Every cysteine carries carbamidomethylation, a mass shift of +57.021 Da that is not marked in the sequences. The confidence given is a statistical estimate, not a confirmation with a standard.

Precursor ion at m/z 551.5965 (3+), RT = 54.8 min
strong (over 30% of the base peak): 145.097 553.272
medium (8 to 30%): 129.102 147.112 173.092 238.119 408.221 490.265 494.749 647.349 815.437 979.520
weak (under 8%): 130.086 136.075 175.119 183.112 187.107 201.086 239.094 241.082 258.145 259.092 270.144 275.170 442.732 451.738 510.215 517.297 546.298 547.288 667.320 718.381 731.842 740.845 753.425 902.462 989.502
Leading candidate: TAEEENPEHVEIQK
Probability correct: 99%
Runners-up: none close
Chemical formula: C69H109N19O28 | Intensity explained: 41% | Bonds covered: 7 of 13 | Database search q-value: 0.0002 | Protein: U3 small nucleolar ribonucleoprotein protein MPP10 (MPHOSPH10, O00566) | Location: 485-498 | Measured neutral mass: 1651.768 Da
Fragment annotation:
m/z 129.10: y1-H2O
m/z 130.09: y1-NH3
m/z 145.10: a2
m/z 147.11: y1
m/z 173.09: b2
m/z 258.15: y2-NH3
m/z 275.17: y2
m/z 490.27: y8++
m/z 517.30: y4
m/z 547.29: y9++
m/z 667.32: y11-H2O++
m/z 731.84: y12-H2O++
m/z 740.85: y12++
m/z 753.43: y6
m/z 979.52: y8

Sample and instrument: Sample from Homo sapiens. Recorded for this sample: strain: MiaPaCa-2; material: cell lysate immunoprecipitate; genotype: GFP-NUPR1 overexpression; treatment: glucose starvation; time: 24 h; extract: anti-GFP immunoprecipitation (GFP-Trap). The peptides come from proteins digested with trypsin. Measured on Q Exactive Plus (HCD).